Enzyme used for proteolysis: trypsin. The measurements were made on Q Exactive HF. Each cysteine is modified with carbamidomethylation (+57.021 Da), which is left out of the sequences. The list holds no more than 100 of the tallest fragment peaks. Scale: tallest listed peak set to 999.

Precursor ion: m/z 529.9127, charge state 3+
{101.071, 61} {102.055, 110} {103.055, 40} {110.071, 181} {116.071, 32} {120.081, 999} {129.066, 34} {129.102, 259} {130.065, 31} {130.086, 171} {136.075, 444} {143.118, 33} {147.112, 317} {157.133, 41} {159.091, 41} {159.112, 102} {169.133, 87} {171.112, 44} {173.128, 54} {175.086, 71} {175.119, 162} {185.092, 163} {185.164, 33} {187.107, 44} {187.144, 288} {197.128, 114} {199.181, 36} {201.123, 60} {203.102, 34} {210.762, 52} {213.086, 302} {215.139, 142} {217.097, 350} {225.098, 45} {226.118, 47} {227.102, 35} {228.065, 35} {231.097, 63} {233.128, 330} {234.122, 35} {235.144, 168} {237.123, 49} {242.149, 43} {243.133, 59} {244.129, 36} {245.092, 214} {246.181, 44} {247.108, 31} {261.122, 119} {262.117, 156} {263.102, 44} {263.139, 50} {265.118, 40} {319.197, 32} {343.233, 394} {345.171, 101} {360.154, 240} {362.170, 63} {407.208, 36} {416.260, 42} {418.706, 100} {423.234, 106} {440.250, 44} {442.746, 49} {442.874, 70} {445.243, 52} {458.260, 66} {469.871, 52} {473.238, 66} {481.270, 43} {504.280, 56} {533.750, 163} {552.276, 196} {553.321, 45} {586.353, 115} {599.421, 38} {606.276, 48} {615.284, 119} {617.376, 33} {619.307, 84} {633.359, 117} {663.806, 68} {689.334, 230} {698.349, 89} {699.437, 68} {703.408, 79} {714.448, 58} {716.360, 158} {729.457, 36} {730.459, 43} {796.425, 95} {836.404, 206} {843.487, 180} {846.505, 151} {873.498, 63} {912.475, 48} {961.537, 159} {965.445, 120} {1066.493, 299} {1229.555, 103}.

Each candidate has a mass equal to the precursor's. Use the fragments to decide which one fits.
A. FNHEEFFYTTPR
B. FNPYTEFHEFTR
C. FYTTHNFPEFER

B, namely FNPYTEFHEFTR. Matched b and y ions: 3 for A, 14 for B and 2 for C.

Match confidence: 99%
Fragment matches:
y1	175.119
y3	423.234
y4	552.276
y5	689.334
y5^2	345.171
y6	836.404
y6^2	418.706
y7	965.445
y8	1066.493
y8^2	533.750
y9	1229.555
y9^2	615.284
y10^2	663.806
y10^3	442.874
b2	262.117
y9-H2O^2	606.276
b2-NH3	245.092
a2	234.122
internal PYT	362.170
imm E	102.055
imm H	110.071
imm F	120.081
imm Y	136.075